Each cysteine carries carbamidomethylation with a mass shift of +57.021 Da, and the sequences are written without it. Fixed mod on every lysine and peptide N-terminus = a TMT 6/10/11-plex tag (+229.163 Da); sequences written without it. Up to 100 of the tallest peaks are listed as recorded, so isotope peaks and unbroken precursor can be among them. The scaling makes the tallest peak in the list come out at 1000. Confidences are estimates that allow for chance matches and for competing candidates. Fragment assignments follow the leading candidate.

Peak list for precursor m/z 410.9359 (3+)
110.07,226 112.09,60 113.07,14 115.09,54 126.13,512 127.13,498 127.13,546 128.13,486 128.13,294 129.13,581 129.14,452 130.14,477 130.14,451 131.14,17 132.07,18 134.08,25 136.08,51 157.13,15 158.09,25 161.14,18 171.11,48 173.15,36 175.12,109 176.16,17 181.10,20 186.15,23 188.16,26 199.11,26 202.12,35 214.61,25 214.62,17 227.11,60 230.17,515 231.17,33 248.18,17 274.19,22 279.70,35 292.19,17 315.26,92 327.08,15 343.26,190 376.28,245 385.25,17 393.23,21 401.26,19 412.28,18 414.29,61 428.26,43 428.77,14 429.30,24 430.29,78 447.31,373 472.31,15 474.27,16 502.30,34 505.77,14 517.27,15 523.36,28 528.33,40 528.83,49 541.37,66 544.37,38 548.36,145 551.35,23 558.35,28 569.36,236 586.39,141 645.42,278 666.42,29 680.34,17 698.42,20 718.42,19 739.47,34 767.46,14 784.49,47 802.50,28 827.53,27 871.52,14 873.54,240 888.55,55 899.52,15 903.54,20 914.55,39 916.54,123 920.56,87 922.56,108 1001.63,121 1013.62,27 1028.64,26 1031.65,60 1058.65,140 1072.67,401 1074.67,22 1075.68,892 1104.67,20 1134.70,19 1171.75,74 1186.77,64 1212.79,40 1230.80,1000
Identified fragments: 1230.80 precursor, 129.13 tag reporter, 127.13 tag reporter, 230.17 whole tag, 126.13 tag reporter, 127.13 tag reporter, 128.13 tag reporter, 130.14 tag reporter, 129.14 tag reporter, 130.14 tag reporter, 447.31 y2, 128.13 tag reporter, 645.42 y4, 376.28 y1, 569.36 b3-NH3, 343.26 b1, 548.36 y3, 586.39 b3, 315.26 a1, 430.29 b2, 112.09 immonium R-NH3, 888.55 y6, 784.49 b5, 428.26 b6++, 231.17 whole tag iso1, 666.42 b4-NH3, 429.30 y2-H2O, 401.26 y5++, 131.14 tag reporter, 428.77 b6++ iso1, 767.46 b5-NH3, 871.52 y6-NH3
Peptide: ISRPTAK - 0.99
Elemental formula: C49[13C]8H101N13[15N]2O14; Monoisotopic mass: 1229.7862 Da; Bond coverage: 6 of 6; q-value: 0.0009; Protein: Remodeling and spacing factor 1 (RSF1, Q96T23); Observed mass: 1229.786 Da; Residues the ladder does not order: none

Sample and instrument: The specimen is from Homo sapiens. Peptides were generated by digestion with trypsin. Spectra were acquired on Q Exactive HF-X. Fragment m/z values are singly charged equivalents where a charge could be assigned, and as recorded otherwise.